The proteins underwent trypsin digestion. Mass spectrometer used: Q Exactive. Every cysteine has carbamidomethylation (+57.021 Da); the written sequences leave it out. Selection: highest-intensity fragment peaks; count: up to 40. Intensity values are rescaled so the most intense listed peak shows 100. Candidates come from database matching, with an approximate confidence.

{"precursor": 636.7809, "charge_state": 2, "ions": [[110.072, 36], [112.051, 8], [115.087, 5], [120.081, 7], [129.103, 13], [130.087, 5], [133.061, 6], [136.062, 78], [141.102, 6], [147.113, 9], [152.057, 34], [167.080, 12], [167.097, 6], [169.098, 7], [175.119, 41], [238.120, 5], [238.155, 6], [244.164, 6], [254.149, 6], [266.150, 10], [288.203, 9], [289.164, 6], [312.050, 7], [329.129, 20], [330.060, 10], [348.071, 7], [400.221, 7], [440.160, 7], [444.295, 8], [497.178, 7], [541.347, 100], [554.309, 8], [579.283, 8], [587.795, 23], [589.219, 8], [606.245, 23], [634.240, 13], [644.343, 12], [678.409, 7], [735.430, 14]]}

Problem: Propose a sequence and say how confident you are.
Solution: (-17.03)-QMS(+79.97)QGHPGVIR
How sure: very high, 99%

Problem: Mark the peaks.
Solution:
| m/z | ion |
|---|---|
| 110.072 | imm(H) |
| 175.119 | y(1) |
| 254.149 | int. PGV |
| 288.203 | y(2) |
| 440.160 | b(4)-H3PO4 |
| 444.295 | y(4) |
| 497.178 | b(5)-H3PO4 |
| 541.347 | y(5) |
| 587.795 | prec-H3PO4^2 |
| 634.240 | b(6)-H3PO4 |
| 678.409 | y(6) |
| 735.430 | y(7) |

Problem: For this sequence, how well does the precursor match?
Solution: The error is -0.8 ppm, given a calculated m/z of 636.7814.

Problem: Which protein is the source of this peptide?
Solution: Transcription factor MST12 (pp-1, Q1K623), residues 563 to 573.

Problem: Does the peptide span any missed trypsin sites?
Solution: There are none.